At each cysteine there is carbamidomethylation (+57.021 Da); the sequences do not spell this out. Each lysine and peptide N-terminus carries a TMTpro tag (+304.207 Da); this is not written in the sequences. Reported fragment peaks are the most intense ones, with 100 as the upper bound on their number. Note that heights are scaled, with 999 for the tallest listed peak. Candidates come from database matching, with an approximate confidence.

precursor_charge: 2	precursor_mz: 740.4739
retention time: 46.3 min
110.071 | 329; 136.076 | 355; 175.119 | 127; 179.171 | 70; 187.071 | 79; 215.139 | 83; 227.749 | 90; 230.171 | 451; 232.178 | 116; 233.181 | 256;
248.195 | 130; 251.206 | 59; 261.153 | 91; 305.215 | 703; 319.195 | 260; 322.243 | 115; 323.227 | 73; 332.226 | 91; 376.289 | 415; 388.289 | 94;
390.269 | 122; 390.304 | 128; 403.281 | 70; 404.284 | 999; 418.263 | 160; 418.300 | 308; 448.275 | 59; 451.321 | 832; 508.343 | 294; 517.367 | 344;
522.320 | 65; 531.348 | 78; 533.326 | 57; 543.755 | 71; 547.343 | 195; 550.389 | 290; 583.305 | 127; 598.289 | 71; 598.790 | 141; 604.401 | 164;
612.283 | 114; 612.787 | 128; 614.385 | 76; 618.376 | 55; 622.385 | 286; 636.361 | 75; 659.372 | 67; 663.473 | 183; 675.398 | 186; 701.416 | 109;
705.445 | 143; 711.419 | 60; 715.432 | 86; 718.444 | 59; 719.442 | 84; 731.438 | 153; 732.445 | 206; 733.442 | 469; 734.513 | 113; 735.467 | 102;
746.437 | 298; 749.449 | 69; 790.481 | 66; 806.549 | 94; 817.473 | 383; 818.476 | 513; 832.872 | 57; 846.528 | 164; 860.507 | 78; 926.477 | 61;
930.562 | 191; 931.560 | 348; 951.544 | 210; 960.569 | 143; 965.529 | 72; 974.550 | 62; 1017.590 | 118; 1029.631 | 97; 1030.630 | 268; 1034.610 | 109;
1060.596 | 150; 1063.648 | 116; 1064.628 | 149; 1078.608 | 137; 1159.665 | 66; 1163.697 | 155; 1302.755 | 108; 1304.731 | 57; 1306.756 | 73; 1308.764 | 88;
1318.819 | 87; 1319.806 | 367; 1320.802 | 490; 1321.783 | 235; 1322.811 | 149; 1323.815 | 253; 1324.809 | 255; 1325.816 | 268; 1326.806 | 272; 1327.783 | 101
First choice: LEQAAIVK, confident
Modified residues: only the fixed ones
Chemical formula: C55[13C]14H120N12[15N]4O18
Share of listed intensity explained: 22%
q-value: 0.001
Protein's organism: Homo sapiens
Observed mass: 1478.933 Da
Peaks accounted for:
ion	m/z
intact tag	305.22
a1	390.30
y5^2+	403.28
b1	418.30
y1	451.32
b2	547.34
y2	550.39
y3	663.47
b3	675.40
a4	718.44
y4	734.51
b4	746.44
b5	817.47
b6	930.56
b7	1029.63

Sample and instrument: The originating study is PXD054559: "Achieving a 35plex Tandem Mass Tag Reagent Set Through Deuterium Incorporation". organism=Homo sapiens. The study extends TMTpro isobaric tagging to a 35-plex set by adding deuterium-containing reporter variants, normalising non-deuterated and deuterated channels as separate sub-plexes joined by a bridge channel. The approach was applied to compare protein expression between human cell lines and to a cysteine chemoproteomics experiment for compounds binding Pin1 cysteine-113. Experimental condition: material: cells. The proteins had been digested by trypsin. The spectra were recorded with HCD fragmentation.